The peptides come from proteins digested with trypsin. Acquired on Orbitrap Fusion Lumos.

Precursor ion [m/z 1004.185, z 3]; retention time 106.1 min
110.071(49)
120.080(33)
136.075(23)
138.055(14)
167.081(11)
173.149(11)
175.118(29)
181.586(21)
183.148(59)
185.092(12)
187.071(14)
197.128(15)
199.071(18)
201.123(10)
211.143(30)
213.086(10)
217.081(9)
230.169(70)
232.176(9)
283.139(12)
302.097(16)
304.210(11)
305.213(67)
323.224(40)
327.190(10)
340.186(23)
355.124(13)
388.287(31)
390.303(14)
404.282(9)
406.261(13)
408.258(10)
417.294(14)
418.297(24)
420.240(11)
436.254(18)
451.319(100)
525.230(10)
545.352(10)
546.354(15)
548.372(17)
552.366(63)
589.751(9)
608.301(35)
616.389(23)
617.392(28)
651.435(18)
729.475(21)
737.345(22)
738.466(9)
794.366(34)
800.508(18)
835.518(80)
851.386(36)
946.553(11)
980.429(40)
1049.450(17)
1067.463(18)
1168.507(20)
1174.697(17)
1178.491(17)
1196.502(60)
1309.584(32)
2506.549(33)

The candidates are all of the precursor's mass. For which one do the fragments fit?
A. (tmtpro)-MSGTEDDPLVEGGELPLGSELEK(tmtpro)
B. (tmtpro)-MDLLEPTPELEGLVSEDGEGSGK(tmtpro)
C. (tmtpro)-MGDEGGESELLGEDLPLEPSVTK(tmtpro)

Chosen: C ((tmtpro)-MGDEGGESELLGEDLPLEPSVTK(tmtpro)).

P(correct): 0.99
Ions assigned:
mz,ion
451.319,y1
835.518,y5
305.213,whole tag
552.366,y2
1196.502,b9
980.429,b7
851.386,b6
608.301,b3
794.366,b5
1309.584,b10
340.186,internal PLE
737.345,b4
1168.507,a9
1067.463,b8
651.435,y3
436.254,b1
1049.450,b8-H2O
1178.491,b9-H2O
1174.697,y8
302.097,internal GDE
946.553,y6-H2O
408.258,a1
738.466,y4